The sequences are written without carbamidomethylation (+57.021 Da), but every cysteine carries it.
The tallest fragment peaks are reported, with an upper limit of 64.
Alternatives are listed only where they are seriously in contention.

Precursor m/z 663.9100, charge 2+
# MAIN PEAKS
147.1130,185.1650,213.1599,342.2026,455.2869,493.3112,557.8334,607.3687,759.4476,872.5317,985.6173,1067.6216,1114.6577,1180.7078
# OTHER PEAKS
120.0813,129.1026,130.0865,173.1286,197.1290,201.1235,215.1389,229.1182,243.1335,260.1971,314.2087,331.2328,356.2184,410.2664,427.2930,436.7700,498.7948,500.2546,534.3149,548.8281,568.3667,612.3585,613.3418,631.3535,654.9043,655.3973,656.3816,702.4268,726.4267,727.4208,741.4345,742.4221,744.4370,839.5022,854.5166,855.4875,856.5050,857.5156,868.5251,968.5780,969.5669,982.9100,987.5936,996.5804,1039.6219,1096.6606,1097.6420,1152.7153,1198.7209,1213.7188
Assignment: LVEIIGSRQALK (99%)
Monoisotopic mass: 1325.8031 Da; Precursor mass error: +1.8 ppm; Explained intensity: 90%; Bond coverage: 10 of 11; From protein: Ethylmalonyl-CoA decarboxylase (ECHDC1, Q9NTX5); Residues: 199-210; Neutral mass: 1325.805 Da
Matched peaks: y1 (147.1130) | y2 (260.1971) | y3 (331.2328) | y6 (702.4268) | y7 (759.4476) | y8 (872.5317) | y8^2 (436.7700) | y9 (985.6173) | y9^2 (493.3112) | y10 (1114.6577) | y10^2 (557.8334) | y11 (1213.7188) | y11^2 (607.3687) | b2 (213.1599) | b3 (342.2026) | b4 (455.2869) | b5 (568.3667) | b8 (868.5251) | b9 (996.5804) | b9^2 (498.7948) | b10 (1067.6216) | b10^2 (534.3149) | b11 (1180.7078) | y1-H2O (129.1026) | y1-NH3 (130.0865) | y7-H2O (741.4345) | y7-NH3 (742.4221) | y8-H2O (854.5166) | y10-NH3 (1097.6420) | y10-H2O^2 (548.8281) | a2 (185.1650) | a3 (314.2087) | a4 (427.2930) | a10 (1039.6219) | a11 (1152.7153) | p-H2O^2 (654.9043) | p-NH3^2 (655.3973) | int VE-CO (201.1235) | int EI-CO (215.1389) | int VE (229.1182) | int EI (243.1335) | int EII (356.2184)

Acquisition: Organism(s): Homo sapiens. The proteins had been digested by trypsin. Method used for fragmentation: HCD.